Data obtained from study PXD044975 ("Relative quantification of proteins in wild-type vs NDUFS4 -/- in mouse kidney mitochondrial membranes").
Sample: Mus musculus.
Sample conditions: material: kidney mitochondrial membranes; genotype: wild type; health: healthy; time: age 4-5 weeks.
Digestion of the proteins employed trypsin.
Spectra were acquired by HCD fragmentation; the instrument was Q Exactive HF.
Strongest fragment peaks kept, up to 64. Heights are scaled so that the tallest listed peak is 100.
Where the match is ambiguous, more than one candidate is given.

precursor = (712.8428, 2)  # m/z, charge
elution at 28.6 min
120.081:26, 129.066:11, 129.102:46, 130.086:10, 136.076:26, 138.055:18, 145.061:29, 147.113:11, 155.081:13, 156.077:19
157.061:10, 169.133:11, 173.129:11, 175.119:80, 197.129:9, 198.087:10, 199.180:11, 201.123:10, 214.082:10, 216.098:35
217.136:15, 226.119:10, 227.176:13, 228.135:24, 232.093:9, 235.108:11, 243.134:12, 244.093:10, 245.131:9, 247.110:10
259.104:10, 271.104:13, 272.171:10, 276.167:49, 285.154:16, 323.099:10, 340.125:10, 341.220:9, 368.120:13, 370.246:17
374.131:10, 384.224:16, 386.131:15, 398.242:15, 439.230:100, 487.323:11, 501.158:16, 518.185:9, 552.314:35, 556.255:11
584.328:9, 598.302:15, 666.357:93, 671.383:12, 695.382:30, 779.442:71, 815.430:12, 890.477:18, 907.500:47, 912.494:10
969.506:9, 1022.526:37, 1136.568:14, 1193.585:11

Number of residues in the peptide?
The peptide has 13 residues.

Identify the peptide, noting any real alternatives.
SGSGNDQLNIYTR
Probability: 99%

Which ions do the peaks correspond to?
mz,ion
439.230,y3
666.357,y5
175.119,y1
779.442,y6
276.167,y2
907.500,y7
1022.526,y8
552.314,y4
216.098,internal DQ-28
145.061,b2
136.076,immonium Y
228.135,internal LN
890.477,y7-17
501.158,b6-17
386.131,b5-17
1136.568,y9
271.104,b4-18
1193.585,y10
374.131,internal SGND
244.093,internal DQ
259.104,internal SGN
214.082,b3-18
518.185,b6
232.093,b3
341.220,internal LNI

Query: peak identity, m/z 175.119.
m/z 175.119 is assigned as y1, that is, the last residue (R), charge 1+.

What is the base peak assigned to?
At m/z 439.230: y3, corresponding to the last 3 residues (YTR), charge 1+.